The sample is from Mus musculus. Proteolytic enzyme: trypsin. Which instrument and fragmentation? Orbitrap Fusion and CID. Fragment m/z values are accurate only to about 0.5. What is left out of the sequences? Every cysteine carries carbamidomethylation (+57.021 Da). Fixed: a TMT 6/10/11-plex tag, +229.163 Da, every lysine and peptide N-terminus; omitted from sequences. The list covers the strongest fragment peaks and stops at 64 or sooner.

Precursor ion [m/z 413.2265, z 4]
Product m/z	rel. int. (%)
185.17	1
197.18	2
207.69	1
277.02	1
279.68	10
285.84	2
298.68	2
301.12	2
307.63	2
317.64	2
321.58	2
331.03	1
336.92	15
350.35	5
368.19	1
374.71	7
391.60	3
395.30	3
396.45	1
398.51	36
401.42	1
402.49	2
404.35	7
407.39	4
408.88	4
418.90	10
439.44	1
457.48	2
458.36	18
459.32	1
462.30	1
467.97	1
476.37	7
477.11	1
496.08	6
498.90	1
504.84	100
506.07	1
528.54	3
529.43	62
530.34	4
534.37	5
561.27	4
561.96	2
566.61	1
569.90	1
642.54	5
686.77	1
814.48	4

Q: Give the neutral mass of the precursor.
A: Result 1648.877 Da; calc: (m/z − 1.00728) × 4.

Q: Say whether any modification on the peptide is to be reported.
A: No, none.

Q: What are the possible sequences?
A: LDAIGDHERPAAR
Conf.: 99%

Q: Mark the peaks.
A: 285.84 (y5++), 418.90 (y7++), 279.68 (y7+++), 504.84 (y9++), 336.92 (y9+++), 561.27 (y10++), 398.51 (y11+++), 458.36 (b2), 529.43 (b3), 642.54 (b4), 814.48 (b6), 408.88 (parent-H2O++++), 459.32 (b2 isotope), 530.34 (b3 isotope)

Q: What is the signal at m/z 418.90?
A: The identity of the m/z 418.90 peak is y7++: the last 7 residues (HERPAAR), charge 2+.

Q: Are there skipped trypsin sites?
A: Zero.

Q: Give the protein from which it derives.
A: Xin actin-binding repeat-containing protein 1 (Xirp1, O70373), residues 103 to 115.

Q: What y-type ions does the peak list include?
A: y5, y7, y9, y10 and y11.